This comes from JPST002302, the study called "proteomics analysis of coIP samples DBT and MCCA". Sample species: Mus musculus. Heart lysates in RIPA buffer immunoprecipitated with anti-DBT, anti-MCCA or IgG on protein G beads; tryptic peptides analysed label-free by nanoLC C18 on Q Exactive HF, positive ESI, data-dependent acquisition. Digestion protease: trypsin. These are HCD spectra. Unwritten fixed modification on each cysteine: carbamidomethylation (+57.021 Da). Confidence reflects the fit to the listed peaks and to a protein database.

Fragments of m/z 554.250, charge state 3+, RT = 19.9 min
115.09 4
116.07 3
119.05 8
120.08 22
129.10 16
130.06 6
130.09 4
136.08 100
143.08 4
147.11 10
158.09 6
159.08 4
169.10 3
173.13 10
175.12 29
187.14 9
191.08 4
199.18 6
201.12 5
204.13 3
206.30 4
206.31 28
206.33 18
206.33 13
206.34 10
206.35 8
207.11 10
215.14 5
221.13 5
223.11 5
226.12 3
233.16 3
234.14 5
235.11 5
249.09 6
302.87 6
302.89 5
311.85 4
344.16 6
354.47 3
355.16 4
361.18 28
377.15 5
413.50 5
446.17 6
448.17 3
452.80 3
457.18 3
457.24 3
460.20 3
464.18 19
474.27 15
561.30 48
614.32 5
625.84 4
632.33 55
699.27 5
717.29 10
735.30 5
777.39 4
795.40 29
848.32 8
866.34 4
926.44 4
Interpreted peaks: 136.08 imm. Y | 158.09 y1-NH3 | 159.08 int. AS | 173.13 int. SL-CO | 175.12 y1 | 201.12 int. SL | 207.11 int. YA-CO | 235.11 int. YA | 249.09 b2 | 344.16 y3-NH3 | 361.18 y3 | 377.15 b3 | 446.17 b4-H2O | 457.24 y4-NH3 | 464.18 b4 | 474.27 y4 | 561.30 y5 | 614.32 y6-H2O | 632.33 y6 | 717.29 b7-H2O | 735.30 b7 | 777.39 y7-H2O | 795.40 y7 | 848.32 b8-H2O | 866.34 b8 | 926.44 y8
What it could be:
1) M[Oxidation]TQSPSSMYASLGER (confidence 0.99)
Mods: oxidation on M1
Formula: C67H109N19O26S2
Monoisotopic mass: 1659.7233 Da
Explained intensity: 62%
Bonds covered: 10 of 14
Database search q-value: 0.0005
Neutral mass: 1659.728 Da
Order not shown by the fragments: M1-T2, P5-S7, G13-E14